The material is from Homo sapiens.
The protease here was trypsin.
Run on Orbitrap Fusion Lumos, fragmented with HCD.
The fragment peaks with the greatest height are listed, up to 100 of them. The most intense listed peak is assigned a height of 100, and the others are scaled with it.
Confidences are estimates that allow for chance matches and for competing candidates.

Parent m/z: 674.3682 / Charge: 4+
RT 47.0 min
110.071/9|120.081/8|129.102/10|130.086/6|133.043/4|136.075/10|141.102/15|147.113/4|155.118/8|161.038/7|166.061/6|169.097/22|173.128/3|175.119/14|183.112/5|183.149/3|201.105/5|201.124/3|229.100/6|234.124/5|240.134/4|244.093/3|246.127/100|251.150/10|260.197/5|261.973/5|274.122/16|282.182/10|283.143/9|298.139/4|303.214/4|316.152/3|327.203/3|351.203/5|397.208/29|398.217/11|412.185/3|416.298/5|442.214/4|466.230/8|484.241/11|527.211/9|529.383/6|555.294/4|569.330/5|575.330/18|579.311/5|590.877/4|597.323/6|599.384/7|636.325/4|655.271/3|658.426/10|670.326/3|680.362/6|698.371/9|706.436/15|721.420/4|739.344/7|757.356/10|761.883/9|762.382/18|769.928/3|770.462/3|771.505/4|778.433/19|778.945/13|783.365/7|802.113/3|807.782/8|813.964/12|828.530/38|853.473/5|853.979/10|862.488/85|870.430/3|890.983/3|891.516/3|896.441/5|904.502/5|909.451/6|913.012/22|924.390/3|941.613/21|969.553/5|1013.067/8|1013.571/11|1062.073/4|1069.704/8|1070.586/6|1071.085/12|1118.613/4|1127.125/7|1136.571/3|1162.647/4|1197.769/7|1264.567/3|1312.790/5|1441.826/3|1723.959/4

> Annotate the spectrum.
- 175.12: y1
- 303.21: y2
- 416.30: y3
- 529.38: y4
- 658.43: y5
- 771.51: y6
- 828.53: y7
- 941.61: y8
- 1069.70: y9
- 1197.77: y10
- 599.38: y10++
- 1312.79: y11
- 1441.83: y12
- 721.42: y12++
- 778.43: y13++
- 813.96: y14++
- 1723.96: y15
- 862.49: y15++
- 575.33: y15+++
- 913.01: y16++
- 969.55: y17++
- 1013.07: y18++
- 1070.59: y19++
- 1127.13: y20++
- 1162.65: y21++
- 807.78: y22+++
- 274.12: b2
- 442.21: b4
- 555.29: b5
- 670.33: b6
- 757.36: b7
- 870.43: b8
- 590.88: y10-NH3++
- 769.93: y13-NH3++
- 853.47: y15-H2O++
- 853.98: y15-NH3++
- 904.50: y16-NH3++
- 1062.07: y19-NH3++
- 1118.61: y20-NH3++
- 739.34: b7-H2O
- 133.04: a1
- 246.13: a2
- 141.10: internal PA-CO
- 169.10: internal PA
- 173.13: internal SL-CO
- 183.11: internal SL-H2O
- 201.12: internal SL
- 244.09: internal NE
- 282.18: internal IPA
- 283.14: internal PAN
- 298.14: internal LDS-H2O
- 316.15: internal LDS
- 397.21: internal PALD
- 412.19: internal PANE
- 484.24: internal PALDS
- 527.21: internal PANED
- 597.32: internal PALDSL
- 655.27: internal PANEDQ
- 1013.57: y18++ iso1
- 1071.09: y19++ iso1

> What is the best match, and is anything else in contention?
C[+57.0215]IPALDSLTPANEDQKIGIEIIKR
Confidence: high

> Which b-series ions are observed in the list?
b2, b4, b5, b6, b7 and b8.

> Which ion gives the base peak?
The annotation at m/z 246.127 is a2, which stands for the first 2 residues (CI), charge 1+, minus CO.

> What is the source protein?
60 kDa heat shock protein, mitochondrial (HSPD1, P10809), residues 447 to 470.